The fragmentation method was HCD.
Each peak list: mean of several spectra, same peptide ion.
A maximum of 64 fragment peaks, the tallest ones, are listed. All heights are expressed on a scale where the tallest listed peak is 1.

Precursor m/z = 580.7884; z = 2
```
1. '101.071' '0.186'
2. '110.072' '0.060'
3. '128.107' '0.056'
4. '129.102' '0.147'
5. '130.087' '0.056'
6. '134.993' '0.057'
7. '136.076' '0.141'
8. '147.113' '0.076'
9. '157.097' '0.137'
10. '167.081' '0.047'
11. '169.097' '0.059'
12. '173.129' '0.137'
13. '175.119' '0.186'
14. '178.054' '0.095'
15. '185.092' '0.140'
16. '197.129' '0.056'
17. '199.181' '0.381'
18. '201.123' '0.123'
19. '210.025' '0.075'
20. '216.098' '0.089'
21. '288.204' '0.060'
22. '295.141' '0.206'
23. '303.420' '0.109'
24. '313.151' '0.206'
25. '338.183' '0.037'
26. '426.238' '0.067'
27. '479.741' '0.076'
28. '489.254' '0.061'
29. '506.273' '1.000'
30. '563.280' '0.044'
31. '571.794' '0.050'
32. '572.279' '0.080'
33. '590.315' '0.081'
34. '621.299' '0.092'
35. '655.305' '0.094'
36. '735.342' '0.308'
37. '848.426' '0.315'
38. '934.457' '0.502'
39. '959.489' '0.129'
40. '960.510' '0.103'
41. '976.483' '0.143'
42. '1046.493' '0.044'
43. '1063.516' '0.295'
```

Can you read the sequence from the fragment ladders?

Given a precursor m/z of 580.7884 and a charge of 2+, the neutral mass equals 1159.562 Da.

y series, read from the C-terminus, starting from water plus a proton (19.018):
y1 175.119: +156.101 = R
y2 338.183: +163.064 = Y
y4 506.273: +168.090 = possibly A + P
y5 621.299: +115.026 = D
y6 735.342: +114.043 = N
y7 848.426: +113.084 = L/I
y8 976.483: +128.057 = Q
y9 1063.516: +87.033 = S
Delta mass, final y ion to intact peptide (MH+): 97.05 = P

Stepping through the b ions from the N-terminus, beginning from a proton (1.007):
b2 185.092: +184.085 = possibly P + S
b3 313.151: +128.059 = Q
b4 426.238: +113.087 = L/I
b6 655.305: +229.067 = possibly D + N

Sequence with mass gaps: PSQLND(168.090 Da)YR. L = Leu or Ile.

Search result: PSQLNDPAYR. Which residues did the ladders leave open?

168.090 = PA (calculated 168.090)
Its calculated mass is 1159.562 Da, and the precursor gives 1159.562.

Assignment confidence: confident
Peak annotations:
m/z 506.273: y4
m/z 848.426: y7
m/z 735.342: y6
m/z 1063.516: y9
m/z 295.141: b3-H2O
m/z 313.151: b3
m/z 101.071: immonium Q
m/z 175.119: y1
m/z 976.483: y8
m/z 136.076: immonium Y
m/z 185.092: b2
m/z 157.097: a2
m/z 655.305: b6
m/z 621.299: y5
m/z 216.098: int. SQ
m/z 572.279: prec-NH3++
m/z 479.741: y8-H2O++
m/z 426.238: b4
m/z 169.097: int. PA
m/z 167.081: b2-H2O
m/z 1046.493: y9-NH3
m/z 338.183: y2